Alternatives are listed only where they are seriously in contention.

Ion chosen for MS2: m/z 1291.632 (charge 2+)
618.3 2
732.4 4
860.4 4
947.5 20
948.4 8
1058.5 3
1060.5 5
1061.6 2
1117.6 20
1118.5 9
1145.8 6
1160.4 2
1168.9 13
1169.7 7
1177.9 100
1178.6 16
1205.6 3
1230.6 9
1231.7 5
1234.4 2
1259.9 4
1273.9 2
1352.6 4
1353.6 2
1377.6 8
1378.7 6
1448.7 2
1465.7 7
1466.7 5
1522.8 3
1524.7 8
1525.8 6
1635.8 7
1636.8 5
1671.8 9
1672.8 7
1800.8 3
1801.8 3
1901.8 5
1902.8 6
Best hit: DIPQNITEFFM[+15.9949]LGLSQNSEVQR (99%)
Mods: oxidation on M11
Formula: C112H176N30O38S
Share of listed intensity explained: 89%
Bonds covered: 13 of 21
Precursor neutral mass: 2581.249 Da
Residues the ladder does not order: D1-I2, P3-I6, S18-R22
Fragment ions:
y5	618.3
y6	732.4
y7	860.4
y8	947.5
y8 isotope	948.4
b9	1058.5
y9	1060.5
y9 isotope	1061.6
y10	1117.6
y10 isotope	1118.5
y20-H2O 2+ or y20-NH3 2+	1168.9
y20 2+	1177.9
b10	1205.6
y11	1230.6
y11 isotope	1231.7
b11	1352.6
b11 isotope	1353.6
y12	1377.6
y12 isotope	1378.7
b12-NH3	1448.7
b12	1465.7
b12 isotope	1466.7
b13	1522.8
y13	1524.7
y13 isotope	1525.8
b14	1635.8
b14 isotope	1636.8
y14	1671.8
y14 isotope	1672.8
y15	1800.8
y15 isotope	1801.8
y16	1901.8
y16 isotope	1902.8

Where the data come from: Sample details: run type: standard; material: synthetic tryptic peptide pool. The peptide ions were fragmented by CID; the mass spectrometer was Orbitrap Fusion ETD. Fragment tolerance: 0.5 m/z. Sample: chemically synthesised peptides.